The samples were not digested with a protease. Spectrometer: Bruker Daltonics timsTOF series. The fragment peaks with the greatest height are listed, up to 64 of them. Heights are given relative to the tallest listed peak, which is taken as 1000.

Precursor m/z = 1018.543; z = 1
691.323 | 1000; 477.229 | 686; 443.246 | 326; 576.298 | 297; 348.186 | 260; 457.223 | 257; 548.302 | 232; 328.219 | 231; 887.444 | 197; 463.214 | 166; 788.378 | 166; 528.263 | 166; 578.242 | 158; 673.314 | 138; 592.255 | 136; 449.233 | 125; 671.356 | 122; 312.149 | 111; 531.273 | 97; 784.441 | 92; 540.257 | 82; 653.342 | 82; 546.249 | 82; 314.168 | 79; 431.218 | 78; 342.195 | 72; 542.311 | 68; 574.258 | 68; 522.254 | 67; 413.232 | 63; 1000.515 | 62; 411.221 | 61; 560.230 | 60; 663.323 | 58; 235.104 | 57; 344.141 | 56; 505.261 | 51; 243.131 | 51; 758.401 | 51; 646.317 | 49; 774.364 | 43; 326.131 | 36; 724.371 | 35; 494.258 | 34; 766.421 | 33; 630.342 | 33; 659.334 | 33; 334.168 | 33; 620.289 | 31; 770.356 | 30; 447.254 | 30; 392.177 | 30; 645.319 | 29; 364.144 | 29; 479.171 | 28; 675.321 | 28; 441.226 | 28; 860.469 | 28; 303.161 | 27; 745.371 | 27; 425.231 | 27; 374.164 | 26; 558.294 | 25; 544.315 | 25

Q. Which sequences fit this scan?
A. {"YAIEVDPVL": "confident, 99%"}

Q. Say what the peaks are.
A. 235.104 -> b2; 243.131 -> int. IE; 312.149 -> int. VDP; 314.168 -> int. AIE; 326.131 -> int. EVD-H2O; 328.219 -> y3; 342.195 -> int. IEV; 344.141 -> int. EVD; 348.186 -> b3; 411.221 -> int. VDPV; 413.232 -> int. AIEV; 425.231 -> y4-H2O; 443.246 -> y4; 449.233 -> a4; 457.223 -> int. IEVD; 477.229 -> b4; 542.311 -> y5; 548.302 -> a5; 558.294 -> b5-H2O; 576.298 -> b5; 653.342 -> y6-H2O; 663.323 -> a6; 671.356 -> y6; 673.314 -> b6-H2O; 691.323 -> b6; 766.421 -> y7-H2O; 770.356 -> b7-H2O; 784.441 -> y7; 788.378 -> b7; 887.444 -> b8; 1000.515 -> prec-H2O

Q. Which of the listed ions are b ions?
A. b2, b3, b4, b5, b6, b7 and b8.

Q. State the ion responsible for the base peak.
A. The m/z 691.323 peak is b6, meaning the first 6 residues (YAIEVD), charge 1+.